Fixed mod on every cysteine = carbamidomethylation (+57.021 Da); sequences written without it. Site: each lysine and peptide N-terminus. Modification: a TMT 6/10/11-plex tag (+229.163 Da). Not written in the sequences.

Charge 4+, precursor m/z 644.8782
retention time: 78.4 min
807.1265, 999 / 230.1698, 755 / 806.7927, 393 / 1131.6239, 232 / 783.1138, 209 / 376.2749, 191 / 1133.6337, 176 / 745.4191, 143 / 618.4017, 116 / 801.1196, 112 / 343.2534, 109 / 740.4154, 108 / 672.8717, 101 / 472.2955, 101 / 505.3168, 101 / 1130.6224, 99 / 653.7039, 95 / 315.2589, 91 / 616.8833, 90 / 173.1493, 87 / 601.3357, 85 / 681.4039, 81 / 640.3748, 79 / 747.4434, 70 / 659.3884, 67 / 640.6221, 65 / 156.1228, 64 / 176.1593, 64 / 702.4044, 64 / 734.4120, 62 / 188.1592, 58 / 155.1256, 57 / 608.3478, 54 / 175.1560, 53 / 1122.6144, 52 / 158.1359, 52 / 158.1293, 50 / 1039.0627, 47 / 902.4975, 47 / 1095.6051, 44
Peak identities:
| m/z | ion |
|---|---|
| 230.17 | intact tag |
| 376.27 | y1 |
| 745.42 | y12^3 |
| 618.40 | y3 |
| 343.25 | b1 |
| 672.87 | b7^2 |
| 472.30 | b2 |
| 505.32 | y2 |
| 653.70 | b10^3 |
| 315.26 | a1 |
| 616.88 | y6^2 |
| 601.34 | b3 |
| 681.40 | y7^2 |
| 640.37 | precursor-H2O^4 |
| 747.44 | y4 |
| 659.39 | y10^3 |
| 640.62 | precursor-NH3^4 |
| 702.40 | y11^3 |
| 734.41 | b12^3 |
| 608.35 | b6^2 |
Plausible peptides:
- IEEQKEEQKELEK (prob. 0.99)
Mods: only the fixed ones | Elemental formula: C102[13C]16H198N22[15N]4O36 | Share of listed intensity explained: 46% | From protein: Cell division cycle and apoptosis regulator protein 1 (Ccar1, Q8CH18) | Protein positions: 669-681 | Measured neutral mass: 2575.484 Da | Order not fixed by the main ion series: Q4-E6, Q8-K9

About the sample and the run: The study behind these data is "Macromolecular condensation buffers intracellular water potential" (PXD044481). The specimen is from Mus musculus. Sample details: material: primary lung fibroblasts; tmt channels: control, hypoosmotic, hyperosmotic, low temperature, high temperature (duplicates) mixed in one run. The sample was digested using trypsin. Precursors were fragmented using HCD; instrument: Q Exactive.